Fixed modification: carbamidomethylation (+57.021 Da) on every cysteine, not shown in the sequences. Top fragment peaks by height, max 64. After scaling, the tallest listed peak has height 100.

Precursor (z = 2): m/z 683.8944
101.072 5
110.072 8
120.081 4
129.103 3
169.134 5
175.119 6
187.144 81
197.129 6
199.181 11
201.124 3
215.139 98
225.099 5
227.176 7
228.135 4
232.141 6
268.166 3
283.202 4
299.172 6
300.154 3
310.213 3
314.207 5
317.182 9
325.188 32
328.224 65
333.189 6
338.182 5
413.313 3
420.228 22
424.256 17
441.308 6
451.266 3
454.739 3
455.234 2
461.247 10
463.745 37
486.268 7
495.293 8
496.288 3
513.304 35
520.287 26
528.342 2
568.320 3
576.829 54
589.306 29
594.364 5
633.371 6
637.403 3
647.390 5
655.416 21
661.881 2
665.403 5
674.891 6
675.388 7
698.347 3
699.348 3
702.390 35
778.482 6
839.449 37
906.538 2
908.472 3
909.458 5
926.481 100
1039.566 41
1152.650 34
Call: TILISHLQQTGR
How sure: 99%
Other contenders: n/a
Elemental formula: C59H103N19O18 | Calculated monoisotopic mass: 1365.7728 Da | Backbone bonds with an ion: 11 of 11 | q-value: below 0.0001 | Protein: Curli production assembly/transport component CsgG (GPY51_09295, A0A6L9JIJ9) | Taxon: Photorhabdus laumondii | Stretches of unproven order: none
Peaks accounted for: immonium Q at 101.072, immonium H at 110.072, y1 at 175.119, a2 at 187.144, b2-H2O at 197.129, int. IL-CO at 199.181, int. IS at 201.124, b2 at 215.139, int. SH at 225.099, int. IL at 227.176, y2 at 232.141, b3-H2O at 310.213, int. LIS at 314.207, b3 at 328.224, y3 at 333.189, int. ISH at 338.182, a4 at 413.313, y7++ at 420.228, b4 at 441.308, int. LISH at 451.266, y8-H2O++ at 454.739, y8-NH3++ at 455.234, y4 at 461.247, y8++ at 463.745, y9++ at 520.287, b5 at 528.342, y10++ at 576.829, y5 at 589.306, y11++ at 633.371, a6 at 637.403, b6-H2O at 647.390, b6 at 665.403, precursor-H2O++ at 674.891, precursor-NH3++ at 675.388, y6 at 702.390, b7 at 778.482, y7 at 839.449, b8 at 906.538, y8-H2O at 908.472, y8-NH3 at 909.458, y8 at 926.481, y9 at 1039.566, y10 at 1152.650

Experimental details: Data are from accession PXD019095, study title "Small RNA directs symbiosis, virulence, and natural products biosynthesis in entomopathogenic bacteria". The sample material stems from Photorhabdus laumondii. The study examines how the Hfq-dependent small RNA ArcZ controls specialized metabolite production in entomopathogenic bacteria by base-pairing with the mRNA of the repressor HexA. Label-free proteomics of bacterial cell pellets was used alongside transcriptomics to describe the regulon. The protein sample was treated with trypsin for digestion. Data acquired on Q Exactive.